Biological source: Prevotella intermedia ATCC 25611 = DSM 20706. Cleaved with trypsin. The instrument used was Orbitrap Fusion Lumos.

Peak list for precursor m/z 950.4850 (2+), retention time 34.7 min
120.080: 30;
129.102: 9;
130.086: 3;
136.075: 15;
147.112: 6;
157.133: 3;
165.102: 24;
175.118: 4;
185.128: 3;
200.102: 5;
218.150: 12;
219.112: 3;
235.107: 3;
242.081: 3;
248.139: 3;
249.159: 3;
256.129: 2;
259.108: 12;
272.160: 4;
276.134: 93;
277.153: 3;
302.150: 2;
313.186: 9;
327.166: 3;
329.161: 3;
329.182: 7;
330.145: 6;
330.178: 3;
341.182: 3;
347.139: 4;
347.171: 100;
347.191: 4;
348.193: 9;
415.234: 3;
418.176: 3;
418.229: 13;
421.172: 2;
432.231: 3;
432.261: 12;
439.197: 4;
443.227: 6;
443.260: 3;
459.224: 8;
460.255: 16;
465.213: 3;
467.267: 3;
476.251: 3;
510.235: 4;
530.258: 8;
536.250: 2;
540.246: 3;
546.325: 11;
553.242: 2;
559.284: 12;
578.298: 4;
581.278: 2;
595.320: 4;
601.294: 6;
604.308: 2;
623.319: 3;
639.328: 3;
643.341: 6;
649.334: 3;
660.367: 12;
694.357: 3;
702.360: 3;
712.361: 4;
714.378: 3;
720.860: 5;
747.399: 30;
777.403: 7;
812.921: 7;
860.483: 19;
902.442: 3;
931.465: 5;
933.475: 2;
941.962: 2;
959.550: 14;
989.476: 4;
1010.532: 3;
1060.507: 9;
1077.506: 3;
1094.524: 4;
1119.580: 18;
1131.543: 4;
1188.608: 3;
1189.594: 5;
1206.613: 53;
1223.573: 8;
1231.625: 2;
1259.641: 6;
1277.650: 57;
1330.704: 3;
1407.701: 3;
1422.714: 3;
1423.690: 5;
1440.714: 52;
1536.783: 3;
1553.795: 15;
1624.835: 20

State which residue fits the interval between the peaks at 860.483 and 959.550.
That is a gap of 99.067, so it matches valine (V) (residue mass 99.068).

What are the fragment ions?
120.080 imm. F, 129.102 y1-18, 130.086 y1-17, 136.075 imm. Y, 147.112 y1, 157.133 int AL-28, 185.128 int AL, 200.102 int QA, 218.150 y2, 235.107 int YA, 248.139 a2, 249.159 int LY-28, 259.108 b2-17, 276.134 b2, 277.153 int LY, 313.186 int QAL, 329.161 b3-18, 329.182 y3-18, 330.145 b3-17, 330.178 int SNK, 347.139 int SC[+57.0215]V, 347.171 b3, 347.191 y3, 348.193 int ALY, 418.176 int ASC[+57.0215]V, 418.229 y4, 432.261 a4, 443.227 b4-17, 443.260 int LSNK, 460.255 b4, 476.251 int QALY, 546.325 y5, 595.320 a5, 623.319 b5, 639.328 y12(2+), 643.341 y6-17, 660.367 y6, 694.357 b6, 720.860 y13(2+), 747.399 y7, 812.921 y15(2+), 860.483 y8, 959.550 y9, 1119.580 y10, 1188.608 y11-18, 1189.594 y11-17, 1206.613 y11, 1223.573 b11-17, 1259.641 y12-18, 1277.650 y12, 1422.714 y13-18, 1423.690 y13-17, 1440.714 y13, 1536.783 y14-17, 1624.835 y15

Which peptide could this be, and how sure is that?
FQALYASC[+57.0215]VLSNKAEAK
How sure: almost certain

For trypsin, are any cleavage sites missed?
Missed after K13; count 1.

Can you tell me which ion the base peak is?
m/z 347.171 is assigned as b3, that is, the first 3 residues (FQA), charge 1+.